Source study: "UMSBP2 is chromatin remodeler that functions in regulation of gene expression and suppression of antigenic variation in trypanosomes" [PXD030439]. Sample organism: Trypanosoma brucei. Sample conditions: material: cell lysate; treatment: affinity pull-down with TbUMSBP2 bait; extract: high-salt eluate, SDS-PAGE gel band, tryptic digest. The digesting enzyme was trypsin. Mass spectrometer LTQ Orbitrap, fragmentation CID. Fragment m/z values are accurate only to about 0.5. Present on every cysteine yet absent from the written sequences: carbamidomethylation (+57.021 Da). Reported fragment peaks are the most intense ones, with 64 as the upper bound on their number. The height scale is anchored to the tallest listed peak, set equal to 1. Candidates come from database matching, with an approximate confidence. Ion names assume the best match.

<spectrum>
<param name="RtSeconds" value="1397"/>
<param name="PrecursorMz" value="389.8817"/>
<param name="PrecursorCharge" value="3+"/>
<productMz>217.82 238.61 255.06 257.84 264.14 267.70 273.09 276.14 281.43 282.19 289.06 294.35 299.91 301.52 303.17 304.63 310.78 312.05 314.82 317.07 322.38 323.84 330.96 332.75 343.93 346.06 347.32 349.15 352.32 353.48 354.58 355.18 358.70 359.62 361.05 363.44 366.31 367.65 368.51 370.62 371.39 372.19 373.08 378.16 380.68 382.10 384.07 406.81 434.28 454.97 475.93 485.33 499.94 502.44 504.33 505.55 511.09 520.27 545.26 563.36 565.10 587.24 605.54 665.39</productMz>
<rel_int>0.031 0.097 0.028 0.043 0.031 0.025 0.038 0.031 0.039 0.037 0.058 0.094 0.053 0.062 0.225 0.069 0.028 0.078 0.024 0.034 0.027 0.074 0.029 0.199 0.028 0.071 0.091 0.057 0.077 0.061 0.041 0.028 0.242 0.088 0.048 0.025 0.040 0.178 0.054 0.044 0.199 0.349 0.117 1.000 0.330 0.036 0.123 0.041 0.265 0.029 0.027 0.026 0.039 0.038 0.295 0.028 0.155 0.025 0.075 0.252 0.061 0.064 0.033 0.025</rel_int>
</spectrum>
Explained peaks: 347.32: y3 | 434.28: y4 | 563.36: y5 | 332.75: y6^2 | 276.14: b2 | 504.33: b4 | 303.17: b5^2 | 367.65: b6^2 | 294.35: b5-18^2 | 358.70: b6-18^2 | 384.07: p-18^3
Match: KFDITESTVK
Match probability: 99%
Molecular formula: C52H86N12O18
Intensity explained: 32%
Bond coverage: 5 of 9
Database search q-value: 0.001
Protein match: Eukaryotic translation initiation factor 3 subunit 8, putative (Tb10.6k15.2220, Q38AD5)
Residues: 627-636
Precursor neutral mass: 1166.623 Da